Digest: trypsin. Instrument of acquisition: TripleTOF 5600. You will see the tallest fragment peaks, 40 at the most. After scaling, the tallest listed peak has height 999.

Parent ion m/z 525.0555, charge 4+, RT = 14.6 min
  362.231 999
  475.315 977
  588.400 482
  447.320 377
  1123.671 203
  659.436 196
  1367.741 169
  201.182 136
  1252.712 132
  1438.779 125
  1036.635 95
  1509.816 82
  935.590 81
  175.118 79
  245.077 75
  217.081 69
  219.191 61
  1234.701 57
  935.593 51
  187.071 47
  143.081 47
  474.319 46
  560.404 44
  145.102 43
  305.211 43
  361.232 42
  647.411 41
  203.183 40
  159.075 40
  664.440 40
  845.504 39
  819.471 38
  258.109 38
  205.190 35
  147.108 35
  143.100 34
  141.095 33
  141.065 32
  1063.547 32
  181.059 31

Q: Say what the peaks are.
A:
y1 +R 175.118
y3 +GK(+304.21) 664.440
y6 +GTI 935.593
y7 +T 1036.635
y8 +S 1123.671
y9 +E 1252.712
y10 +D 1367.741
y11 +A 1438.779
y12 +A 1509.816
b1 +(+304.21)-G 362.231
b2 +I 475.315
b3 +L 588.400
b4 +A 659.436
b6 +AD 845.504
y3-NH3 647.411
y9-H2O 1234.701
a2 447.320
a3 560.404
int TG-H2O 141.065
int AA 143.081
int TG 159.075
int AD 187.071
int ES 217.081
int DE 245.077
int AAD 258.109
whole tag 305.211

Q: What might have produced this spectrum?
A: (+304.21)-GILAADESTGTIGK(+304.21)R
Est. probability: 99%
Runners-up: nothing close

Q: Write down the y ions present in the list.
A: y1, y3, y6, y7, y8, y9, y10, y11 and y12.